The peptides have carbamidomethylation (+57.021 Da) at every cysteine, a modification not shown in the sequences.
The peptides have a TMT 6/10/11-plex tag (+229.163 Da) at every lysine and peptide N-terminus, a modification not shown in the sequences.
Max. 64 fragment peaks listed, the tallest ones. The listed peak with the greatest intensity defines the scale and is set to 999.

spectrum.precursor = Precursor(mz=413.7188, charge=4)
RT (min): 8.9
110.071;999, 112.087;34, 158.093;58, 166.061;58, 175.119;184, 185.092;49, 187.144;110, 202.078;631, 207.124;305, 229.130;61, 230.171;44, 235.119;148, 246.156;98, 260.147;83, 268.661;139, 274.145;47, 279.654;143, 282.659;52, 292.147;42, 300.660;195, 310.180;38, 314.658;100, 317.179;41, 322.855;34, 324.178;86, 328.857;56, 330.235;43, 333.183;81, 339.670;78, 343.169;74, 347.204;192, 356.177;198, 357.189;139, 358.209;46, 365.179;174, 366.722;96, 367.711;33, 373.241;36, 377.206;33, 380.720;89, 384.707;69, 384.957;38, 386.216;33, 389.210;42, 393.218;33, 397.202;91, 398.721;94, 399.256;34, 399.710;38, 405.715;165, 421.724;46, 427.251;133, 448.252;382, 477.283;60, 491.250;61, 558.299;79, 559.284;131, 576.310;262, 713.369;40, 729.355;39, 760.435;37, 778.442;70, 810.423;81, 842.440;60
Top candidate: M[Oxidation]NHTIPHQTTAR
Confidence: 0.99
PTMs: oxidation on M1
Molecular formula: C66[13C]4H115N22[15N]O21S
Theoretical neutral mass: 1650.8463 Da
Precursor mass error: -0.1 ppm
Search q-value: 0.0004
Measured neutral mass: 1650.846 Da
Peptide ends: one end was not made by the enzyme
Labelled peaks:
- y1, 175.119
- y2, 246.156
- y3, 347.204
- y4, 448.252
- y5, 576.310
- y6, 713.369
- y6²⁺, 357.189
- y7, 810.423
- y7²⁺, 405.715
- b1, 377.206
- b2, 491.250
- b3²⁺, 314.658
- b4, 729.355
- b4²⁺, 365.179
- b5, 842.440
- b5²⁺, 421.724
- y1-NH3, 158.093
- y2-NH3, 229.130
- y5-H2O, 558.299
- y5-NH3, 559.284
- y5-H2O²⁺, 279.654
- y7-NH3²⁺, 397.202
- b2-CH4SO, 427.251
- b4-H2O²⁺, 356.177
- b5-CH4SO, 778.442
- int. PH-CO, 207.124
- int. PH, 235.119
- immonium H, 110.071
- immonium R-NH3, 112.087
- intact tag, 230.171

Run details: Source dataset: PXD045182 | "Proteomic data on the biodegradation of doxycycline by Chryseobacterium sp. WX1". The sample derives from Chryseobacterium sp. P567. Sample conditions: strain: WX1; material: cells; time: 24 h; medium: doxycycline degradation medium. Peptides were generated by digestion with trypsin. Fragmentation: HCD; instrument: Orbitrap Exploris 480.